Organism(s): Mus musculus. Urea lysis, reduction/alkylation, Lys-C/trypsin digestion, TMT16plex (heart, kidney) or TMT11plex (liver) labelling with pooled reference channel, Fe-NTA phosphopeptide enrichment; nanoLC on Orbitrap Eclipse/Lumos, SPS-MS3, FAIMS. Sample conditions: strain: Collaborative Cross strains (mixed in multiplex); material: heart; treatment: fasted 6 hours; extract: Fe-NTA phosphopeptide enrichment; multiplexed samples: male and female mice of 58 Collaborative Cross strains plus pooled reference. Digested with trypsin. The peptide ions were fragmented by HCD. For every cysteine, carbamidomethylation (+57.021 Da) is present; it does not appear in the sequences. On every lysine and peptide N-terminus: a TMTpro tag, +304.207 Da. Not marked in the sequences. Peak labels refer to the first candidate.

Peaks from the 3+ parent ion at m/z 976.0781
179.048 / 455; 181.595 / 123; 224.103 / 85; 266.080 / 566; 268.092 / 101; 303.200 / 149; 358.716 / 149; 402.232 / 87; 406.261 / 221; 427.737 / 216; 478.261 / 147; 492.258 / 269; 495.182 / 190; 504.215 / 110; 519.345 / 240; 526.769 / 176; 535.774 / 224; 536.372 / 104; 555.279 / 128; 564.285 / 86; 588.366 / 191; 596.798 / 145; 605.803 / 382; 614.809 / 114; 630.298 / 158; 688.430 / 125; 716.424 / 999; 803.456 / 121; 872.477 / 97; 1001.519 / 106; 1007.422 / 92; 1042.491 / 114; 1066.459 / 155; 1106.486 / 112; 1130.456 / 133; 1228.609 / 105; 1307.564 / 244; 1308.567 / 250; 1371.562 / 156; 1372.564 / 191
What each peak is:
  179.048 y1 +C
  266.080 y2 +S
  1130.456 y10
  1371.562 y13 +PSG
  406.261 b1 +T
  519.345 b2 +L
  1066.459 y10-CH4SO
  1307.564 y13-CH4SO
  588.366 b3-H3PO4
  716.424 b4-H3PO4
  803.456 b5-H3PO4
  1308.567 y13-CH4SO M+1
  1372.564 y13 M+1
Best hit: TLS(+79.97)QSS(+79.97)ESGTLPSGPPGHTM(+15.99)EVSC, probability 0.35 / TLS(+79.97)QSSES(+79.97)GTLPSGPPGHTM(+15.99)EVSC, probability 0.30 / TLS(+79.97)QSSESGT(+79.97)LPSGPPGHTM(+15.99)EVSC, probability 0.15
Localization is not certain.
Protein match: Protein NDRG2 (Ndrg2, Q9QYG0); Location: 348-371; Observed mass: 2925.212 Da